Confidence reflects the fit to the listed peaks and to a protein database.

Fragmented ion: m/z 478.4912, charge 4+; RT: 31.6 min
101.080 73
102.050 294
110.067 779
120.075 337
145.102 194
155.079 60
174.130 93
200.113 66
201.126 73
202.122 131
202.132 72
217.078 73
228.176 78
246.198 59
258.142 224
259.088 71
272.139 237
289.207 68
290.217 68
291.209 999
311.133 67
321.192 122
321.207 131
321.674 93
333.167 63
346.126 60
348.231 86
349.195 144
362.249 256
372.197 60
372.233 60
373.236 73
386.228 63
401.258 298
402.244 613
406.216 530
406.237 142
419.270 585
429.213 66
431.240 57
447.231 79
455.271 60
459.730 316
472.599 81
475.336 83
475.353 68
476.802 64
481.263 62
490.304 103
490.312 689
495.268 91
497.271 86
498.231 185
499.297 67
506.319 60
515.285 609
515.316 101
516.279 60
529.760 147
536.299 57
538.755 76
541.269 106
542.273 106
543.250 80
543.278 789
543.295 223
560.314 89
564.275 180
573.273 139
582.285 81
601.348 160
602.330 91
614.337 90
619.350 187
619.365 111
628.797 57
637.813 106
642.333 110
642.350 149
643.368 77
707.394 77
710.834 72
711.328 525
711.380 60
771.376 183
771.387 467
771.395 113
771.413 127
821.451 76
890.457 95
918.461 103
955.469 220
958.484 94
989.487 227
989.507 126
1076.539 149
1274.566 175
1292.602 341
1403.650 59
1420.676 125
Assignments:
ion	m/z
b1	202.13
b4^2+	272.14
a2	321.21
b5^2+	321.67
SEE internal	346.13
b2	349.20
y2-18	401.26
y2-17	402.24
b3	406.22
y2	419.27
b7^2+	459.73
y3	490.31
a4	515.29
b9-18^2+	529.76
b4	543.28
b10-18^2+	573.27
b10^2+	582.29
y4-18	601.35
y4-17	602.33
y4	619.35
b5	642.35
b12^2+	711.33
b6	771.39
a7	890.46
b7	918.46
b8	989.49
b9	1076.54
b11	1292.60
b12-18	1403.65
Ranked matches:
- (itraq4)-GFGHVEFASSEEAQK(itraq4) 99%
Elemental formula: C79[13C]6H127N21[15N]2O27
Calculated mass: 1909.9414 Da
Error: -3.0 ppm
Share of listed intensity explained: 47%
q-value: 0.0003
Measured neutral mass: 1909.936 Da
Order taken from the database: Q14-K15

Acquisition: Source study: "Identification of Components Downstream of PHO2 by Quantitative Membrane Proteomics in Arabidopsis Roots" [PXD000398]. Species of origin: Arabidopsis thaliana. The sample: material: root; fraction: SCX fraction 48. Cleavage enzyme: trypsin. These spectra were measured on TripleTOF 5600.